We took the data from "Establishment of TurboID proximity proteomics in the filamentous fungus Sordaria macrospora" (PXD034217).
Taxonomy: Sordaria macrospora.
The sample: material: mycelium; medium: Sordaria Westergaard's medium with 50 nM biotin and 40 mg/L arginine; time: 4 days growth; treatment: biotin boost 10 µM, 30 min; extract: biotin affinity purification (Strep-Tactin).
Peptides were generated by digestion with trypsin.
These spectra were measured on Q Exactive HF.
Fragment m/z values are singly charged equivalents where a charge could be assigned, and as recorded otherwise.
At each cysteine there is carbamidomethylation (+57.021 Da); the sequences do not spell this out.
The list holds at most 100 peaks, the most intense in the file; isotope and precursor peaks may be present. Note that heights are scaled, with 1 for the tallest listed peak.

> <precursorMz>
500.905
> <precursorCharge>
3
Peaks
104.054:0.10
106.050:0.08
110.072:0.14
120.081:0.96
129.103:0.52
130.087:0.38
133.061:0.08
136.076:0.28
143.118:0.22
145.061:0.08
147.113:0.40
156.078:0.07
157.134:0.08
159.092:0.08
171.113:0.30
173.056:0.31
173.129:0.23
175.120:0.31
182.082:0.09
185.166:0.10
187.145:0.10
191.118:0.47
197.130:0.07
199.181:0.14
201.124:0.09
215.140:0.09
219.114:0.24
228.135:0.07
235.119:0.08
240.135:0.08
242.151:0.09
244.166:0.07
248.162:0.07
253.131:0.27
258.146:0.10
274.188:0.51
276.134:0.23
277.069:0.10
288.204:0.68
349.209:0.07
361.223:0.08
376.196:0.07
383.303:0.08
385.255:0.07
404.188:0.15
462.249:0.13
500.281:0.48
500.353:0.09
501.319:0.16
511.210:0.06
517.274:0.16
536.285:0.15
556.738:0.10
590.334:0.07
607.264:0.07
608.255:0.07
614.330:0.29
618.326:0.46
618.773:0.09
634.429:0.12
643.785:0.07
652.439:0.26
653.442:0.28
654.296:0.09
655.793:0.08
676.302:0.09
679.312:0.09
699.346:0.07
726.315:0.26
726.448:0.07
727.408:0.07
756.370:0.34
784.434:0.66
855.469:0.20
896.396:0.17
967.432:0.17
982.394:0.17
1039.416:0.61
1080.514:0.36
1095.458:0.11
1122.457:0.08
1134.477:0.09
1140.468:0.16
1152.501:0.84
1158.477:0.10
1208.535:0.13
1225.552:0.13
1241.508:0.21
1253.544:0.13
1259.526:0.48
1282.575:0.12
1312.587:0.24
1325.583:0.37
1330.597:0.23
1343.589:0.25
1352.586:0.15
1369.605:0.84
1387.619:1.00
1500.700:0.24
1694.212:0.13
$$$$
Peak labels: 147.113 y1 +K, 248.162 y2 +T, 349.209 y3 +T, 1330.597 y12, 1387.619 y13 +G, 171.113 b2 +LG, 258.146 b3 +S, 1152.501 b11, 1253.544 b12 +T, 129.103 y1-H2O, 130.087 y1-NH3, 556.738 y10-H2O²⁺, 1225.552 y11-H2O, 1312.587 y12-H2O, 1369.605 y13-H2O, 240.135 b3-H2O, 143.118 a2, 1500.700 prec, 120.081 imm(F)
Possible sequences:
#1 LGSIAPNFQADTTK and a calcium ion in place of two protons (+37.947 Da), position not fixed by the fragments	25%